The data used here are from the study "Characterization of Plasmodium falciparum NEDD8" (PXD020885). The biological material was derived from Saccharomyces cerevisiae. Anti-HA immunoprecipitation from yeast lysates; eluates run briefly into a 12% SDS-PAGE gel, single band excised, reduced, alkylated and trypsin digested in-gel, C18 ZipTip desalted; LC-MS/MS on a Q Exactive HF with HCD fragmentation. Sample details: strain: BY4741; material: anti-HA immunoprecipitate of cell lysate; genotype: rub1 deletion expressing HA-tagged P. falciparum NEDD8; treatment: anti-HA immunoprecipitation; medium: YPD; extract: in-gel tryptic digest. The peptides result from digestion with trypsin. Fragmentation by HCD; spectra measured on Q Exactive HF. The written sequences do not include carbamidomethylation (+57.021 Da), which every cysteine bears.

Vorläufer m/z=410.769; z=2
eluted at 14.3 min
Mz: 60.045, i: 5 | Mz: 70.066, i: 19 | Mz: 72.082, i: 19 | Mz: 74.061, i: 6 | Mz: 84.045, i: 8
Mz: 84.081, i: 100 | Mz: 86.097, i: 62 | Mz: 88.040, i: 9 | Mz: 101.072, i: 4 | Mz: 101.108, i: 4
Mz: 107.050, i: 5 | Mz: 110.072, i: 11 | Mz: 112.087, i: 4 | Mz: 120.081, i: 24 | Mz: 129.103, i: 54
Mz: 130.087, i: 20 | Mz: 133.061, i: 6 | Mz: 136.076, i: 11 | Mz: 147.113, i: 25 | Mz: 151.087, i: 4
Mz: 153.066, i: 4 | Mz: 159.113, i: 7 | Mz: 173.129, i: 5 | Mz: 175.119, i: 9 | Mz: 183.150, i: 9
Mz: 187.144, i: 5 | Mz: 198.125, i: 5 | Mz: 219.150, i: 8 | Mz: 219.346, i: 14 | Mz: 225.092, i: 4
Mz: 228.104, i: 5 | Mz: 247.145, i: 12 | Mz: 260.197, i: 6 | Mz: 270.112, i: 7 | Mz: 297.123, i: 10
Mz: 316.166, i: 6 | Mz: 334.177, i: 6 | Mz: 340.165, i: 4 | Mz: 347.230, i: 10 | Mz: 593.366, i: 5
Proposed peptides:
  KVFVSIK (prob. 0.98)
Mods: none | Monoisotopic mass: 819.5218 Da | Explained intensity: 64% | Backbone bonds with an ion: 4 of 6 | Organism: Saccharomyces cerevisiae | Observed mass: 819.523 Da | Stretches of unproven order: K1-V2, F3-V4
Peak assignments:
Mz: 60.045, i: 5, id: immonium S | Mz: 70.066, i: 19, id: none | Mz: 72.082, i: 19, id: immonium V | Mz: 74.061, i: 6, id: none | Mz: 84.045, i: 8, id: none
Mz: 84.081, i: 100, id: immonium K-NH3 | Mz: 86.097, i: 62, id: immonium L/I | Mz: 88.040, i: 9, id: none | Mz: 101.072, i: 4, id: none | Mz: 101.108, i: 4, id: a1
Mz: 107.050, i: 5, id: none | Mz: 110.072, i: 11, id: none | Mz: 112.087, i: 4, id: none | Mz: 120.081, i: 24, id: immonium F | Mz: 129.103, i: 54, id: y1-H2O
Mz: 130.087, i: 20, id: y1-NH3 | Mz: 133.061, i: 6, id: none | Mz: 136.076, i: 11, id: none | Mz: 147.113, i: 25, id: y1 | Mz: 151.087, i: 4, id: none
Mz: 153.066, i: 4, id: none | Mz: 159.113, i: 7, id: none | Mz: 173.129, i: 5, id: none | Mz: 175.119, i: 9, id: none | Mz: 183.150, i: 9, id: none
Mz: 187.144, i: 5, id: none | Mz: 198.125, i: 5, id: none | Mz: 219.150, i: 8, id: none | Mz: 219.346, i: 14, id: none | Mz: 225.092, i: 4, id: none
Mz: 228.104, i: 5, id: none | Mz: 247.145, i: 12, id: none | Mz: 260.197, i: 6, id: y2 | Mz: 270.112, i: 7, id: none | Mz: 297.123, i: 10, id: none
Mz: 316.166, i: 6, id: int. FVS-H2O | Mz: 334.177, i: 6, id: int. FVS | Mz: 340.165, i: 4, id: none | Mz: 347.230, i: 10, id: y3 | Mz: 593.366, i: 5, id: y5